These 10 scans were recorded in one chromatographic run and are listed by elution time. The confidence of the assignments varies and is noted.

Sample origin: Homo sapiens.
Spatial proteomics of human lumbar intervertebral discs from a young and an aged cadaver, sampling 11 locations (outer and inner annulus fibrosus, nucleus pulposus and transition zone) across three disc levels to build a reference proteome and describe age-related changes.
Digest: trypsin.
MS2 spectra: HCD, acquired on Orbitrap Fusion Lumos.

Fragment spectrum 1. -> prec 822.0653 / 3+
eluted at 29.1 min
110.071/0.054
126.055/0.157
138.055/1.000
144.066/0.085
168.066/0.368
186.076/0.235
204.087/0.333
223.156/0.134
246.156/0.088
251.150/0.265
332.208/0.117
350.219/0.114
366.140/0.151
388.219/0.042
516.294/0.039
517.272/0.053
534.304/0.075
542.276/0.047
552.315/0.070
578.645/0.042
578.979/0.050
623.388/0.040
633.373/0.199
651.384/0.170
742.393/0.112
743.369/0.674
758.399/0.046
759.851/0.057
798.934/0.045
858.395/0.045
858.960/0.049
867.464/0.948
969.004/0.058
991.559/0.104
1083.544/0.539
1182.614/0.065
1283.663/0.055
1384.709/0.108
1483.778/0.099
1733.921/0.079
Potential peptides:
1) HLVTTVPKDPEAAEAR with O-linked sugar of composition HexNAc2Hex2 (+730.264 Da); the site is not settled [fairly confident, 90%]
Ion assignments:
110.071: Imm-H
138.055: ox HexNAc fragment
144.066: ox HexNAc fragment
168.066: ox HexNAc-2H2O
186.076: ox HexNAc-H2O
204.087: ox HexNAc
223.156: a2
246.156: y2
251.150: b2
332.208: b3-H2O
350.219: b3
366.140: ox HexHexNAc
517.272: y5
534.304: b5-H2O
542.276: y10++
552.315: b5
578.645: Y0+++
578.979: Y0+++ 13C
623.388: a6
633.373: b6-H2O
651.384: b6
742.393: y14++
743.369: y7
798.934: y15++
858.395: y8
867.464: Y0++
969.004: Y1++
991.559: b9
1083.544: y10
1182.614: y11
1283.663: y12
1384.709: y13
1483.778: y14
1733.921: Y0

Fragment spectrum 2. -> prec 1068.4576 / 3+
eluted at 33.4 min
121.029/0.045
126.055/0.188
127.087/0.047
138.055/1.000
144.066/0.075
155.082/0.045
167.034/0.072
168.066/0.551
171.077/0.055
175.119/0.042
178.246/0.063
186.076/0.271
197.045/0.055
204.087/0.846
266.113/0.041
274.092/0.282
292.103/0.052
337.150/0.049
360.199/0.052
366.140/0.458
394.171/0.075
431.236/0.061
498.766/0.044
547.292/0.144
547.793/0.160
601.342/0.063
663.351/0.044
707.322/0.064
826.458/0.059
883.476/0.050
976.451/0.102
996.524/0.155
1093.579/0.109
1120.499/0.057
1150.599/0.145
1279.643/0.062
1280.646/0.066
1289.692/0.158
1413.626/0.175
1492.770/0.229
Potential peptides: no peptide assigned

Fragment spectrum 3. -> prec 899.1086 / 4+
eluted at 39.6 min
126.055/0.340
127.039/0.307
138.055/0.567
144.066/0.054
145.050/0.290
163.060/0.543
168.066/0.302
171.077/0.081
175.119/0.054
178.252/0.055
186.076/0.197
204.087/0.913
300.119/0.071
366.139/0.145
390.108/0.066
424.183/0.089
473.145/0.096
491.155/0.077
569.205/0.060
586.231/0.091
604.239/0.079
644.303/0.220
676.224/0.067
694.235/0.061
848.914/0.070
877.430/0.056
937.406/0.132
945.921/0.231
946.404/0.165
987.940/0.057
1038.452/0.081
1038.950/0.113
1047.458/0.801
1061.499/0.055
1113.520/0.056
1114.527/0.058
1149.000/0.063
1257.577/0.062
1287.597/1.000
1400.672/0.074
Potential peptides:
1) C[Carbamidomethyl]N[Glycan:HexNAc2Hex8]DTIPEDYETHQLR [fairly confident, 90%]
Theoretical neutral mass: 3592.4027 Da
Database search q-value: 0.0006
Source protein: Cartilage oligomeric matrix protein (COMP, P49747)
Location: 741-755
Ion assignments:
138.055: ox HexNAc fragment
144.066: ox HexNAc fragment
168.066: ox HexNAc-2H2O
175.119: y1
186.076: ox HexNAc-H2O
204.087: ox HexNAc
366.139: ox HexHexNAc
390.108: b3
473.145: b4-H2O
491.155: b4
586.231: b5-H2O
604.239: b5
644.303: y10++
945.921: Y0++
1047.458: Y1++
1061.499: y8
1149.000: Y2++
1287.597: y10
1400.672: y11

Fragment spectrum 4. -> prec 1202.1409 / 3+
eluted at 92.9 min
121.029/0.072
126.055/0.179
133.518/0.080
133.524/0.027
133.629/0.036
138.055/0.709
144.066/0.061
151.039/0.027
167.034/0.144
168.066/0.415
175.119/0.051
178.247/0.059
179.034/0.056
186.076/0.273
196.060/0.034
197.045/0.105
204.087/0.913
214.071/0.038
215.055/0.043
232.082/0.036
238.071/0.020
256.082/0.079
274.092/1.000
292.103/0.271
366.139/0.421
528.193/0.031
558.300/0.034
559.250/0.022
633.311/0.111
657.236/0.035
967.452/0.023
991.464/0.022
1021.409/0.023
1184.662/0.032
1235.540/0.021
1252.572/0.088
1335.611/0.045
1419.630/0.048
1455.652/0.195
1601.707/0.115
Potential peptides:
1) N[Glycan:HexNAc4Hex5Fuc1NeuAc2]FTAADWGQSR at M+1 [fairly confident, 90%]
Theoretical neutral mass: 3602.3936 Da
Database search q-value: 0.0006
Source protein: Collagen alpha-1(VI) chain (COL6A1, P12109)
Location: 212-222
Ion assignments:
138.055: ox HexNAc fragment
144.066: ox HexNAc fragment
168.066: ox HexNAc-2H2O
175.119: y1
186.076: ox HexNAc-H2O
204.087: ox HexNAc
274.092: ox NeuAc-H2O
292.103: ox NeuAc
366.139: ox HexHexNAc
528.193: ox Hex2HexNAc
633.311: y5
657.236: ox HexHexNAcNeuAc
991.464: y9
1252.572: Y0
1455.652: Y1
1601.707: Y1+Fuc

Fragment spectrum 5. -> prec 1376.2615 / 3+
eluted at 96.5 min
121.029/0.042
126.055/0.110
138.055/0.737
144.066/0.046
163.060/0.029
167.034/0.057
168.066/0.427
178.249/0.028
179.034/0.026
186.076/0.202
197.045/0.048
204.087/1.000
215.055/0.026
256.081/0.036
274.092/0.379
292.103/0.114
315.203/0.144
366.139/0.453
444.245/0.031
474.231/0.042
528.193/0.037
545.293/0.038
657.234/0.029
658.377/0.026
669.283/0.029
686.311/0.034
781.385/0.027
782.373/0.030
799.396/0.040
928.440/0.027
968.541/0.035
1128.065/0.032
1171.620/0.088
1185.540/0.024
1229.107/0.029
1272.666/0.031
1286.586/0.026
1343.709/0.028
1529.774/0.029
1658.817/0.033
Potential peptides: no confident match

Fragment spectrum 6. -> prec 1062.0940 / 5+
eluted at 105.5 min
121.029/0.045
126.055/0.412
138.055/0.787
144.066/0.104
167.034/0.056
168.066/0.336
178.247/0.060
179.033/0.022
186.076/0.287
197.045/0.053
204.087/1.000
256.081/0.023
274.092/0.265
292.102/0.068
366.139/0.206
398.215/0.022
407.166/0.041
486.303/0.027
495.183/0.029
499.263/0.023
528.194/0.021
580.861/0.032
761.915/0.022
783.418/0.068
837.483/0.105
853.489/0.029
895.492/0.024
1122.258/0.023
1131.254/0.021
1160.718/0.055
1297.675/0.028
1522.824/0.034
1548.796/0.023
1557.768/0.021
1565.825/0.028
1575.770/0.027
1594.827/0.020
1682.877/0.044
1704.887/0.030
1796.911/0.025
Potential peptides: none found

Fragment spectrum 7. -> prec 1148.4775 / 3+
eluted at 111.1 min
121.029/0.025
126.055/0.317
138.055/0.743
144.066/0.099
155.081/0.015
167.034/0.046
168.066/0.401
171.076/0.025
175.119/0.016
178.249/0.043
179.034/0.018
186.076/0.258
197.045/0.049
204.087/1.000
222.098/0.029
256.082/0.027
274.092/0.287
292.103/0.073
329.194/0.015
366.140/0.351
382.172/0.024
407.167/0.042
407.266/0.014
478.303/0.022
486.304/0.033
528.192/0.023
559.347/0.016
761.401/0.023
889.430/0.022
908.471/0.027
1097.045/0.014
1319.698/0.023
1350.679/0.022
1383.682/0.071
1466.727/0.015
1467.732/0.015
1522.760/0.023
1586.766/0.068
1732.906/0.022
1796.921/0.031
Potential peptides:
1) NM[Oxidation]TLFSDLVAEK plus an N-glycan near 2060 Da; its composition is open [fairly confident, 90%]
Ion assignments:
138.055: ox HexNAc fragment
144.066: ox HexNAc fragment
168.066: ox HexNAc-2H2O
186.076: ox HexNAc-H2O
204.087: ox HexNAc
274.092: ox NeuAc-H2O
292.103: ox NeuAc
366.140: ox HexHexNAc
528.192: ox Hex2HexNAc
559.347: y5
761.401: y7
908.471: y8
1383.682: Y0
1586.766: Y1

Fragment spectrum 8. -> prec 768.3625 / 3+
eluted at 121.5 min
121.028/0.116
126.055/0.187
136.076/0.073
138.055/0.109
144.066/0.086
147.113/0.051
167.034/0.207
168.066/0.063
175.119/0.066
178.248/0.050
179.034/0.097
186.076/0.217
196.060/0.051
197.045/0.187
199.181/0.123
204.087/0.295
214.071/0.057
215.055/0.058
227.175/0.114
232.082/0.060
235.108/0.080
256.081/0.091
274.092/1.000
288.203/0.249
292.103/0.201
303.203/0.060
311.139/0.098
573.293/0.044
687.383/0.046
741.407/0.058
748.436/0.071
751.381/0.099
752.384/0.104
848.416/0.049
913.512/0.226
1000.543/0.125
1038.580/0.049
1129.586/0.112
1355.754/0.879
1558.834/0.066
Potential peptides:
1) LLESPATALGDIR, carrying O-linked sugar of composition HexNAc1Hex1NeuAc2 (+947.323 Da) at an undetermined site [fairly confident, 90%]
Ion assignments:
138.055: ox HexNAc fragment
144.066: ox HexNAc fragment
168.066: ox HexNAc-2H2O
175.119: y1
186.076: ox HexNAc-H2O
199.181: a2
204.087: ox HexNAc
227.175: b2
274.092: ox NeuAc-H2O
288.203: y2
292.103: ox NeuAc
913.512: y9
1000.543: y10
1129.586: y11
1355.754: Y0
1558.834: Y1

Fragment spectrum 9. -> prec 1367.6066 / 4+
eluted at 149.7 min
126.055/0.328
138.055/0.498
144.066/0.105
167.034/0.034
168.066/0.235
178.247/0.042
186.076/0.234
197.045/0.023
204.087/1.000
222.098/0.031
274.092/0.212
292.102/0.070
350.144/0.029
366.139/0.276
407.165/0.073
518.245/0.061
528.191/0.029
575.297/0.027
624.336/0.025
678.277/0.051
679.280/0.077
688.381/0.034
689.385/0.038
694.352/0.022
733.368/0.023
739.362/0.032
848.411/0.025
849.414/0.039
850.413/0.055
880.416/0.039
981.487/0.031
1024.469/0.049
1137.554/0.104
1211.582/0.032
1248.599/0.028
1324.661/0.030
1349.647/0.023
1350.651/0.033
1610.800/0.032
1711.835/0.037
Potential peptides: unassigned

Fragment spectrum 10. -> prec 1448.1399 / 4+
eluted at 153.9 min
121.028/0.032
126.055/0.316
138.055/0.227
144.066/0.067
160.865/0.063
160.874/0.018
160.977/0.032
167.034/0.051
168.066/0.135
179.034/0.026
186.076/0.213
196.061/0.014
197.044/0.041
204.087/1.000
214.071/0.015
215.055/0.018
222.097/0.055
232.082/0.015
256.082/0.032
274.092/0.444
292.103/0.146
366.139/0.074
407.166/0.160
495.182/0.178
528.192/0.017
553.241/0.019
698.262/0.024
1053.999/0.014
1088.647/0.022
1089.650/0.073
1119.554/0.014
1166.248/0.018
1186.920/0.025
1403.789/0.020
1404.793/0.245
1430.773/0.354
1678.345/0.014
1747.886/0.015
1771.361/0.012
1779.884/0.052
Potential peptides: not identified